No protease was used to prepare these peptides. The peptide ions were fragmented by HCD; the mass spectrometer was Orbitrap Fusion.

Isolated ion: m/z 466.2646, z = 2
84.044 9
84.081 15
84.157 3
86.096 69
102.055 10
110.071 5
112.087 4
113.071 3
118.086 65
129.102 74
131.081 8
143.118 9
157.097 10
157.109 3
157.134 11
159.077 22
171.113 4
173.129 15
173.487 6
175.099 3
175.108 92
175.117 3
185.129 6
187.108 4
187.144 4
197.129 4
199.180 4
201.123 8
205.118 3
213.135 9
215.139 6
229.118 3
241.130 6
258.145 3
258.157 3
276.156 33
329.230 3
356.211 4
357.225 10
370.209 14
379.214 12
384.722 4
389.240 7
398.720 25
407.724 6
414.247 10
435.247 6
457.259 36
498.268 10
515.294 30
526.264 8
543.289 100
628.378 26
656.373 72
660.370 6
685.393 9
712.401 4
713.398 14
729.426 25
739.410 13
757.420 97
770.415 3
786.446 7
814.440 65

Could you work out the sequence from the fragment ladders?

Precursor record: m/z 466.2646 | charge 2+ | neutral mass 930.515 Da.

Start at 19.018 (water plus a proton) and follow the y series from the C-terminus:
y1 118.086: +99.068 = V
y2 175.108: +57.022 = G
y3 276.156: +101.048 = T
y4 389.240: +113.084 = L/I
The whole peptide (MH+) lies 542.28 above the last y ion, matching a stretch that the mass alone does not identify

b ladder (N-terminus first), start = proton (1.007):
b2 258.157: +257.150 = possibly E + K, or R + T
b3 357.225: +99.068 = V
b4 414.247: +57.022 = G
b5 543.289: +129.042 = E
b6 656.373: +113.084 = L/I
b7 757.420: +101.047 = T
b8 814.440: +57.020 = G
Spacing between the final b ion and MH+ minus water: 99.07 = V

The steps fix <257.150>VGELTGV, where a mass stands for residues that they leave open. Leu and Ile weigh the same, so both are written L.

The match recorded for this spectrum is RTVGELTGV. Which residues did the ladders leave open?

257.150 Da is RT, whose residues add up to 257.149.
Calculated mass 930.513 Da; observed 930.515 Da.

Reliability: 99%
What each peak is: 118.086 y1 | 175.108 y2 | 276.156 y3 | 389.240 y4 | 258.157 b2 | 357.225 b3 | 414.247 b4 | 543.289 b5 | 656.373 b6 | 757.420 b7 | 379.214 b7 2+ | 814.440 b8 | 407.724 b8 2+ | 157.097 y2-H2O | 258.145 y3-H2O | 241.130 b2-NH3 | 526.264 b5-NH3 | 739.410 b7-H2O | 370.209 b7-H2O 2+ | 398.720 b8-H2O 2+ | 329.230 a3 | 515.294 a5 | 628.378 a6 | 729.426 a7 | 786.446 a8 | 457.259 p-H2O 2+ | 131.081 int(TG-CO) | 159.077 int(TG) | 173.129 int(TV-CO) | 187.144 int(LT-CO) | 197.129 int(LT-H2O) | 201.123 int(TV) | 215.139 int(LT) | 84.044 immonium E-H2O | 86.096 immonium L/I | 102.055 immonium E | 112.087 immonium R-NH3